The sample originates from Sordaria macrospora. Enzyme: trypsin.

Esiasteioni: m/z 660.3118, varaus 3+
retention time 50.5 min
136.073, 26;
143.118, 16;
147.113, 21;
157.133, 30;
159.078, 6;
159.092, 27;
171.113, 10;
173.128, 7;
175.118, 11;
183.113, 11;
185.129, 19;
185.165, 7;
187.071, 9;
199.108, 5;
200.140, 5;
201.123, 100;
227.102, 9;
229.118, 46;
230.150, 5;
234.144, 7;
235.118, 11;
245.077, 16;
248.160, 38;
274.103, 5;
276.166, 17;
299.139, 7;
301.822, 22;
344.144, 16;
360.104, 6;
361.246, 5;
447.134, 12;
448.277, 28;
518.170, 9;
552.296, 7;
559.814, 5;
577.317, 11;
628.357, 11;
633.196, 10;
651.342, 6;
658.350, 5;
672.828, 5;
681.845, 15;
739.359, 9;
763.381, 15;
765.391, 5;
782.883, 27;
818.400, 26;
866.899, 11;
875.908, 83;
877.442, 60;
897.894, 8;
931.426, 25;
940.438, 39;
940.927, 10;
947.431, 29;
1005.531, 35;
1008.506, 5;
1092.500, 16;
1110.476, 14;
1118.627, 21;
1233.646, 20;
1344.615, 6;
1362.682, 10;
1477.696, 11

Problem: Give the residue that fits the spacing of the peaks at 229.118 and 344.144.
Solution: Between the peaks lies a gap of 115.026, matching aspartate (D), for which the residue mass is 115.027.

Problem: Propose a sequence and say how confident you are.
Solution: VEDASDEDLKNWESLTK
Certainty: very strong

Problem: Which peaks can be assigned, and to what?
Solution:
mz,ion
147.113,y1
248.160,y2
361.246,y3
448.277,y4
577.317,y5
877.442,y7
1005.531,y8
1118.627,y9
559.814,y9++
1233.646,y10
1362.682,y11
681.845,y11++
1477.696,y12
739.359,y12++
782.883,y13++
818.400,y14++
875.908,y15++
940.438,y16++
229.118,b2
344.144,b3
230.150,y2-H2O
866.899,y15-H2O++
931.426,y16-H2O++
201.123,a2
159.078,internal AS
187.071,internal DA
245.077,internal ED
274.103,internal DAS
360.104,internal DED
447.134,internal SDED
159.092,Imm-W

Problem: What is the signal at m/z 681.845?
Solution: What appears at m/z 681.845 is y11++, namely the last 11 residues (EDLKNWESLTK), charge 2+.

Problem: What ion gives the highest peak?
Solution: m/z 201.123 is assigned as a2, that is, the first 2 residues (VE), charge 1+, minus CO.

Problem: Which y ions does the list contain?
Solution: y1, y2, y3, y4, y5, y7, y8, y9, y10, y11, y12, y13, y14, y15 and y16.

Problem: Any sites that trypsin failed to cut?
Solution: Yes: after K10 (1 in all).